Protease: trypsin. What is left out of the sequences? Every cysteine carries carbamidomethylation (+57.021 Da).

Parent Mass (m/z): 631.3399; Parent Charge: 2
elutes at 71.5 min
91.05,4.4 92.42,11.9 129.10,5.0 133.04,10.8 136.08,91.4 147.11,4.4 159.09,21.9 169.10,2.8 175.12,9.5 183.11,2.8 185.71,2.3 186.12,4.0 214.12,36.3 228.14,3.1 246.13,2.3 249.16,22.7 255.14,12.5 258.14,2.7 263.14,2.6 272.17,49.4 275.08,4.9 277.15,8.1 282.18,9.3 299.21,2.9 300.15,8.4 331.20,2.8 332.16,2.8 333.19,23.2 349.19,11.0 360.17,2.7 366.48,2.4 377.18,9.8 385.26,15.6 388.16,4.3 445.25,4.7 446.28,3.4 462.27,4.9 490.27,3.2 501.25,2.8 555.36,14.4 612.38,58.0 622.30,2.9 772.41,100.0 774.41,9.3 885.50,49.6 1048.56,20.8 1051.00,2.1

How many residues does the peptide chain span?
12 amino acid residues.

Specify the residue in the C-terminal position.
Arginine [R].

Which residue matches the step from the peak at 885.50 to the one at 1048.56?
For a gap of 163.06, the match is tyrosine (Y), with residue mass 163.06.

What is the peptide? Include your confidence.
#1 GGVYLCGGIIPR - 0.99

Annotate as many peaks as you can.
133.04,imm(C(cam))
136.08,imm(Y)
175.12,y(1)
186.12,a(3)
214.12,b(3)
228.14,internal GGI
249.16,internal YL-CO
255.14,y(2)-NH3
263.14,internal VY
272.17,y(2)
275.08,internal CGG
277.15,internal YL
349.19,a(4)
377.18,b(4)
385.26,y(3)
388.16,internal LCGG
462.27,a(5)
490.27,b(5)
555.36,y(5)
612.38,y(6)
772.41,y(7)
885.50,y(8)
1048.56,y(9)

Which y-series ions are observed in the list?
y1, y2, y3, y5, y6, y7, y8 and y9.

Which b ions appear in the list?
b3, b4 and b5.